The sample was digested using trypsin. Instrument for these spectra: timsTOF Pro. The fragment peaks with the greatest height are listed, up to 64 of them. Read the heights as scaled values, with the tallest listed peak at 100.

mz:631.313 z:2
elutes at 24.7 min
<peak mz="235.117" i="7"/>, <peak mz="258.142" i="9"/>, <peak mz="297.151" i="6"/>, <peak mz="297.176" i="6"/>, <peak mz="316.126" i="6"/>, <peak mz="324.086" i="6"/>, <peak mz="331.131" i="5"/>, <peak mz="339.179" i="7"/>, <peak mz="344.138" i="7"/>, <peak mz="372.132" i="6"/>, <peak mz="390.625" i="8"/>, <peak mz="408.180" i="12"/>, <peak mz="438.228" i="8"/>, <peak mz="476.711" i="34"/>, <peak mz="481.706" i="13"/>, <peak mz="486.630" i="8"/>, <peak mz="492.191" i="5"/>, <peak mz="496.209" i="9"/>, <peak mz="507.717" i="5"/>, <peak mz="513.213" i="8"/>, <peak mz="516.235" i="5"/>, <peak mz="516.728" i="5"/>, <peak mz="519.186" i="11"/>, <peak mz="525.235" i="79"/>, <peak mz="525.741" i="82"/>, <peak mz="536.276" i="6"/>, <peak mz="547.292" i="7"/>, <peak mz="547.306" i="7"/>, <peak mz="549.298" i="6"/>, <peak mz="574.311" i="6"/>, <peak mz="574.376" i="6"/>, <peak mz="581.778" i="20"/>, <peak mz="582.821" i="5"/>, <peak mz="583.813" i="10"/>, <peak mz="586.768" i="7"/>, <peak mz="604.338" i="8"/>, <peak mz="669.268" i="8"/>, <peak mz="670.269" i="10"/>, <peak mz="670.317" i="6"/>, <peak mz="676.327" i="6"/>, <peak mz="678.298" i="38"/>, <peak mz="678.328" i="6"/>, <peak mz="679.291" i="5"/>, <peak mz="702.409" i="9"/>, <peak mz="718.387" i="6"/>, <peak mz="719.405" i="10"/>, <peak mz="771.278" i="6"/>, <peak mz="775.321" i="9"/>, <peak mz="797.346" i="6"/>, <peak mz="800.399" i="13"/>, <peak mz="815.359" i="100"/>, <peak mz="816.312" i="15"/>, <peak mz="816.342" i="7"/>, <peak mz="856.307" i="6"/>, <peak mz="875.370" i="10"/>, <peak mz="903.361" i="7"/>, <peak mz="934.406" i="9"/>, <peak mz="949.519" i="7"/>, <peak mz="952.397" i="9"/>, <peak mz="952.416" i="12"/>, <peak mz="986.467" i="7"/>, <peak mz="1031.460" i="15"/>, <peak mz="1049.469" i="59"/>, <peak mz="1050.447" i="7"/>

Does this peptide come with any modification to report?
No, there is none to report.

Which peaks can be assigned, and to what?
678.30: y5 | 815.36: y6 | 408.18: y6++ | 952.42: y7 | 476.71: y7++ | 1049.47: y8 | 525.24: y8++ | 581.78: y9++ | 800.40: b7 | 986.47: b8 | 258.14: y2-H2O | 797.35: y6-H2O | 934.41: y7-H2O | 1031.46: y8-H2O | 516.24: y8-H2O++ | 516.73: y8-NH3++ | 235.12: PH internal | 316.13: EW internal | 525.74: y8++ M+1

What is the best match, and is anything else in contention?
VIPHHSEWEK
Conf.: 0.99

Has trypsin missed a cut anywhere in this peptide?
No site was missed.

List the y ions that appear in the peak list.
y5, y6, y7, y8 and y9.

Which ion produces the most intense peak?
The ion at m/z 815.359 is y6, corresponding to the last 6 residues (HSEWEK), charge 1+.

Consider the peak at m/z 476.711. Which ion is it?
m/z 476.711 is labelled y7++, which refers to the last 7 residues (HHSEWEK), charge 2+.